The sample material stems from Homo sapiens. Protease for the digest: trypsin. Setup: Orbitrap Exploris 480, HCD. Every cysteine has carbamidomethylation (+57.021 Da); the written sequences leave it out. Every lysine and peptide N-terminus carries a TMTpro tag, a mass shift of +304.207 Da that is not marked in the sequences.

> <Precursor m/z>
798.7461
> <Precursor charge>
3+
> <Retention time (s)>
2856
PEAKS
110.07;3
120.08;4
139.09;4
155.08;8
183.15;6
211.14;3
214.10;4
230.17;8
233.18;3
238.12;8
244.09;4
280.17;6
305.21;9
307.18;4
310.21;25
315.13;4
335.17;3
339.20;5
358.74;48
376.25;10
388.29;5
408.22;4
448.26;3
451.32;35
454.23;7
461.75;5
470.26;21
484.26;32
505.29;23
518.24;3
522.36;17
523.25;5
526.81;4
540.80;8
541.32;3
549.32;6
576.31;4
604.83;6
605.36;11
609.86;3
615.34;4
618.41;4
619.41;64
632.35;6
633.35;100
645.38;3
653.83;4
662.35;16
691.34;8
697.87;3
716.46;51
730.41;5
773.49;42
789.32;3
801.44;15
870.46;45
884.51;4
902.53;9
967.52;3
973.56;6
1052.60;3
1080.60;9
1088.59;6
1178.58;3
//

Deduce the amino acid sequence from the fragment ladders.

In neutral form, the 3+ precursor at m/z 798.7461 has a mass of 2393.216 Da.

Start at 19.018 (water plus a proton) and follow the y series from the C-terminus:
y1 451.32: +432.30 = K(+304.21)
y2 522.36: +71.04 = A
y3 619.41: +97.05 = P
y4 716.46: +97.05 = P
y5 773.49: +57.03 = G
y6 902.53: +129.04 = E
y7 973.56: +71.03 = A
y8 1088.59: +115.03 = D
How far from the last y ion to MH+? 1305.63 = a gap (residues unknown)

b ions in order from the N-terminus, measured from a proton (1.007):
b1 376.25: +375.24 = A with the terminal +304.21
b2 505.29: +129.04 = E
b3 633.35: +128.06 = Q
b4 730.41: +97.06 = P
b5 801.44: +71.03 = A
b(n) 1178.58: +377.14 = a gap (residues unknown)

The complement of y 1088.59 lies 128.06 from b 1178.58: Q

So far the sequence reads AEQPA[377.14 Da]QDAEGPPAK, with masses in place of the unread parts.

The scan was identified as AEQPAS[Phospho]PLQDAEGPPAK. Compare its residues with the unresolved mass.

377.14 Da is S[Phospho]PL, whose residues add up to 377.135.
Its calculated mass is 2393.213 Da, and the precursor gives 2393.216.

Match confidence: confident
Ion assignments:
155.08: int GP
183.15: int PL-CO
211.14: int PL
244.09: int QD
305.21: tag ion
310.21: y3++
315.13: int QDA
339.20: int PLQ
358.74: y4++
376.25: b1
451.32: y1
454.23: int PLQD
505.29: b2
522.36: y2
605.36: a3
615.34: b3-H2O
619.41: y3
633.35: b3
716.46: y4
730.41: b4
773.49: y5
801.44: b5
870.46: b6-H3PO4
884.51: y6-H2O
902.53: y6
967.52: b7-H3PO4
973.56: y7
1080.60: b8-H3PO4
1088.59: y8
1178.58: b8